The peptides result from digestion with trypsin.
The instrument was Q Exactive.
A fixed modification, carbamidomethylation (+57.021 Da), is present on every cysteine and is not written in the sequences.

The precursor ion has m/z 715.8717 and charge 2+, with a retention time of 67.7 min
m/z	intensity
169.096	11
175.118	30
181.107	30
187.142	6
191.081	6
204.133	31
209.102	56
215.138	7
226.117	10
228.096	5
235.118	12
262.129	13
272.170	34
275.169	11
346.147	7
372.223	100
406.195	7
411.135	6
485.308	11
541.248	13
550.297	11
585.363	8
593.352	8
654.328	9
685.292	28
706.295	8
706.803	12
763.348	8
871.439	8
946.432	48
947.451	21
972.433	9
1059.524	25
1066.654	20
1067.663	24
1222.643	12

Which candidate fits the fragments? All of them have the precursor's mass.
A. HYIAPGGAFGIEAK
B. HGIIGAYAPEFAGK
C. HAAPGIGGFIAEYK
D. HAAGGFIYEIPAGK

Candidate D. Looking at matched b and y ions, we get 0 for A, 2 for B, 2 for C and 10 for D.

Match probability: 0.99
Peak annotations: int. PA 169.10, a2+ 181.11, y2+ 204.13, b2+ 209.10, int. PAG 226.12, b3-H2O+ 262.13, y3+ 275.17, y4+ 372.22, int. IYE 406.20, y5+ 485.31, b6+ 541.25, b7+ 654.33, b9+ 946.43, b10+ 1059.52, y12+ 1222.64